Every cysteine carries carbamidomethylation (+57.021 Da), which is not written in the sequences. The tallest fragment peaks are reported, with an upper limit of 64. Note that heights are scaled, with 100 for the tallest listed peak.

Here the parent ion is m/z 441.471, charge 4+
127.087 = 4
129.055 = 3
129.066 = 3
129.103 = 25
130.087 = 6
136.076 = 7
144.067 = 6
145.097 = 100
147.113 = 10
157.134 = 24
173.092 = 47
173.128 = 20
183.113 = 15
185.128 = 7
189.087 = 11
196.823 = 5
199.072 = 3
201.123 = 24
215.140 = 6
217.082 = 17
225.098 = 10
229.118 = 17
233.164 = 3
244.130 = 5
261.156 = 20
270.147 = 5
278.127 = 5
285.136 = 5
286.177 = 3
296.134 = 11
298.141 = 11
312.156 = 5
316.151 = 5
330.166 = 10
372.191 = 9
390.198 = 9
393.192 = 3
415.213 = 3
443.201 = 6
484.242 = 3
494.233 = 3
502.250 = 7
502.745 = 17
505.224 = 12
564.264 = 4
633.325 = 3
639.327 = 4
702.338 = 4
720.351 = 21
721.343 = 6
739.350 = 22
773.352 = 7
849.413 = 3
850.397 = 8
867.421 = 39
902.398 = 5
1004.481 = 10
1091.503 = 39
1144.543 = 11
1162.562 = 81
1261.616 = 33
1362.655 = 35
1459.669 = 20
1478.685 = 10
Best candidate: TALDTVASHFSKDENK, probability 99%
PTMs: none | Elemental formula: C75H119N21O28 | Calculated monoisotopic mass: 1761.8533 Da | Intensity explained: 82% | Bonds covered: 13 of 15 | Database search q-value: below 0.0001 | Species: Sordaria macrospora | Observed mass: 1761.855 Da | Residues whose order the peaks leave open: T1-A2, V6-A7
Interpreted peaks:
127.087 = 4 (?)
129.055 = 3 (?)
129.066 = 3 (?)
129.103 = 25 (y1-H2O)
130.087 = 6 (y1-NH3)
136.076 = 7 (?)
144.067 = 6 (?)
145.097 = 100 (a2)
147.113 = 10 (y1)
157.134 = 24 (internal AL-CO)
173.092 = 47 (b2)
173.128 = 20 (internal TV-CO)
183.113 = 15 (internal TV-H2O)
185.128 = 7 (internal AL)
189.087 = 11 (internal DT-CO)
196.823 = 5 (?)
199.072 = 3 (internal DT-H2O)
201.123 = 24 (internal TV)
215.140 = 6 (?)
217.082 = 17 (internal DT)
225.098 = 10 (internal SH)
229.118 = 17 (internal LD)
233.164 = 3 (?)
244.130 = 5 (y2-NH3)
261.156 = 20 (y2)
270.147 = 5 (?)
278.127 = 5 (internal ASH-H2O)
285.136 = 5 (internal HF)
286.177 = 3 (b3)
296.134 = 11 (internal ASH)
298.141 = 11 (internal DTV-H2O)
312.156 = 5 (internal LDT-H2O)
316.151 = 5 (internal DTV)
330.166 = 10 (internal LDT)
372.191 = 9 (y3-H2O)
390.198 = 9 (y3)
393.192 = 3 (?)
415.213 = 3 (?)
443.201 = 6 (internal ASHF)
484.242 = 3 (b5-H2O)
494.233 = 3 (y8-NH3++)
502.250 = 7 (b5)
502.745 = 17 (y8++)
505.224 = 12 (y4)
564.264 = 4 (?)
633.325 = 3 (y5)
639.327 = 4 (?)
702.338 = 4 (y6-H2O)
720.351 = 21 (y6)
721.343 = 6 (?)
739.350 = 22 (y13++)
773.352 = 7 (?)
849.413 = 3 (y7-H2O)
850.397 = 8 (y7-NH3)
867.421 = 39 (y7)
902.398 = 5 (?)
1004.481 = 10 (y8)
1091.503 = 39 (y9)
1144.543 = 11 (y10-H2O)
1162.562 = 81 (?)
1261.616 = 33 (y11)
1362.655 = 35 (y12)
1459.669 = 20 (y13-H2O)
1478.685 = 10 (?)

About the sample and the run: Sample origin: Sordaria macrospora. Experimental condition: strain: R19027 (wild type); genotype: wild type; genome: PRJNA391581; material: mycelium; time: 7 days; medium: BMM liquid medium; method: trypsin digestion, pH 8. enzyme=trypsin.